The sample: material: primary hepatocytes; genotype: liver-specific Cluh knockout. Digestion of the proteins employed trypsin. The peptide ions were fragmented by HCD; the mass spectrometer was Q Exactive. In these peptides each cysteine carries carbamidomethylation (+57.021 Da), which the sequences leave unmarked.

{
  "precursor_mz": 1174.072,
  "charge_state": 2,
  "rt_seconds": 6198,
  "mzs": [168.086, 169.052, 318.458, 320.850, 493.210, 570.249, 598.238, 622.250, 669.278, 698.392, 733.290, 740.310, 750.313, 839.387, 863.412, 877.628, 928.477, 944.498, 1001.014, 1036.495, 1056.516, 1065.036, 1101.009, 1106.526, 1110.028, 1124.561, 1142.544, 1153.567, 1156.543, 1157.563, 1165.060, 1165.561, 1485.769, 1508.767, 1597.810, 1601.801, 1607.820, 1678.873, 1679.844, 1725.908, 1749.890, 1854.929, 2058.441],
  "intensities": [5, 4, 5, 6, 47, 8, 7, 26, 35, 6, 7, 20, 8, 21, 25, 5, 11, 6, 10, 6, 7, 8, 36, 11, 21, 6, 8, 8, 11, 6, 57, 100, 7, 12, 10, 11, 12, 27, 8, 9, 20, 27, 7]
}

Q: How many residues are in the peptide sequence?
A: A total of 21 residues.

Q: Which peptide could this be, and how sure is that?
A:
  SMQNHAAVFRVGSVLQEGCEK	99%

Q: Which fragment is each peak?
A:
- y4+, 493.210
- a5+, 570.249
- b5+, 598.238
- y5+, 622.250
- b6+, 669.278
- y6-NH3+, 733.290
- b7+, 740.310
- y6+, 750.313
- b8+, 839.387
- y18++, 1001.014
- b19++, 1036.495
- y19-NH3++, 1056.516
- y19++, 1065.036
- b20++, 1101.009
- y10+, 1106.526
- b10-H2O+, 1124.561
- b10+, 1142.544
- precursor-H2O++, 1165.060
- precursor-NH3++, 1165.561
- y13+, 1508.767
- b15+, 1597.810
- y14+, 1607.820
- y15+, 1678.873
- b16+, 1725.908
- y16+, 1749.890
- b17+, 1854.929

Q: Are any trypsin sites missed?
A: Yes; the enzyme missed 1, after R10.